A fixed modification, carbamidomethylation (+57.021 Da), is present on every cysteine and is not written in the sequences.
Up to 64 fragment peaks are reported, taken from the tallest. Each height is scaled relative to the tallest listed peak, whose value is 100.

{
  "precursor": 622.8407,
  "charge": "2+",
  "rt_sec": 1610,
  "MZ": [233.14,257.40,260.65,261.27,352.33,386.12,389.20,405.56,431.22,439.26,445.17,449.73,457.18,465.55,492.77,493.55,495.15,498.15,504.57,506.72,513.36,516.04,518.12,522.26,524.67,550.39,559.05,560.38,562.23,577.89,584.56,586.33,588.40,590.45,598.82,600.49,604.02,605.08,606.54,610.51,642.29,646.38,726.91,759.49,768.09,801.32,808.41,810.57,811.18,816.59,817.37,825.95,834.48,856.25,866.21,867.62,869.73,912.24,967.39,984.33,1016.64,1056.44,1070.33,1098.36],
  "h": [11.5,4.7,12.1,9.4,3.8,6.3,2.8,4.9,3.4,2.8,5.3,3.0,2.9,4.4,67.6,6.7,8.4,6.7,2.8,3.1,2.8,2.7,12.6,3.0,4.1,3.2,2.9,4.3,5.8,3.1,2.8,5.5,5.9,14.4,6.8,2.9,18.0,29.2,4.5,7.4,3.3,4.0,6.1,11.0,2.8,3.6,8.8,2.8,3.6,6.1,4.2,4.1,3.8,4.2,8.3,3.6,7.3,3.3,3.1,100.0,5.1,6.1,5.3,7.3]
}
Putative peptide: M(ox)IPQLQETIR (0.99)
Modifications: oxidation on M1
Formula: C53H93N15O17S
Mass error: +5.9 ppm
Matched intensity: 43%
Bonds covered: 5 of 9
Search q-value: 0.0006
Protein match: V-type ATP synthase subunit D (atpD, A0A2T5IRF9)
Residues: 176-185
Observed mass: 1243.667 Da
Order taken from the database: M1-I2, P3-Q4, L5-Q6, T8-I9
Fragment matches: a2 (233.14); b2 (260.65); y3 (389.20); y8++ (492.77); y4 (518.12); y6 (759.49); b7 (856.25); y8-NH3 (967.39); y8 (984.33); b9 (1070.33)

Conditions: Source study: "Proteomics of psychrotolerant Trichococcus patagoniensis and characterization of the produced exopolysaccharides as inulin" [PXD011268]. The specimen is from Trichococcus patagoniensis. Sample details: strain: DSM 18806T; material: cells; treatment: growth at 30 °C; extract: French press lysate, in-gel tryptic digest; fraction: gel slice c. Enzymatic digestion was performed using trypsin. Data were collected with CID fragmentation on LTQ Orbitrap. The fragment scans are low resolution (about ±0.5 m/z).